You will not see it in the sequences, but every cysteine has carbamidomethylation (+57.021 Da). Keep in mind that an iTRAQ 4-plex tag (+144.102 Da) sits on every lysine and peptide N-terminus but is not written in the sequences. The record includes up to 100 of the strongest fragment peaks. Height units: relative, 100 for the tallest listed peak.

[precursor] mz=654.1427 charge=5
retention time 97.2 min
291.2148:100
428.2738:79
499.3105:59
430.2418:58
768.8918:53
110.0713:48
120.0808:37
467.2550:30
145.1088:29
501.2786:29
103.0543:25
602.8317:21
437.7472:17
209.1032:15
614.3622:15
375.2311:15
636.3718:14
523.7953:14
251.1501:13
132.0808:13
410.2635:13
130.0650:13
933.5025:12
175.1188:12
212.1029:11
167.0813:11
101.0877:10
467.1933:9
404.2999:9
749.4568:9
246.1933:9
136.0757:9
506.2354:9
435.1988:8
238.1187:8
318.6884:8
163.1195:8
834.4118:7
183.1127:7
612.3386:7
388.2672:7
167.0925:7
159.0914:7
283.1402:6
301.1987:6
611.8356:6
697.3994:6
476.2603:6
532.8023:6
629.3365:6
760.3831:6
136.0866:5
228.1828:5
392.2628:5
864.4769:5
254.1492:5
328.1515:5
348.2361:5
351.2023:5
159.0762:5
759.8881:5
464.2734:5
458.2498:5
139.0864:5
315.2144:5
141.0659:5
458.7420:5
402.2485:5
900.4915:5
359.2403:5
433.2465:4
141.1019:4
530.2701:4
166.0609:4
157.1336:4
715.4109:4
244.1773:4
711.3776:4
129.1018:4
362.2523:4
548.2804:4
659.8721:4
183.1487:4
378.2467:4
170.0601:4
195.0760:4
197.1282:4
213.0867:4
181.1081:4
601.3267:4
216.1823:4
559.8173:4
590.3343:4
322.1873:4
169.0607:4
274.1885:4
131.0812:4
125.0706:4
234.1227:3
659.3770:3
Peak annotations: none made
Leading candidate: no reliable match

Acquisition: The sample comes from Homo sapiens. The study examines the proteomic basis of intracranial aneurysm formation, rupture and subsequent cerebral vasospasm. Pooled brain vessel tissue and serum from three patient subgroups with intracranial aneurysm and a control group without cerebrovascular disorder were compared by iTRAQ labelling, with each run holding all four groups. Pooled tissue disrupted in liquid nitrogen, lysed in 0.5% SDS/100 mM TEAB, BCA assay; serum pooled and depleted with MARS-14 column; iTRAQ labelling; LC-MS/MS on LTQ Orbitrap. The sample: material: brain vessel tissue; groups in itraq mix: control and three intracranial aneurysm subgroups (pooled). Proteolytic enzyme: trypsin. Spectra were acquired by HCD fragmentation; the instrument was LTQ Orbitrap.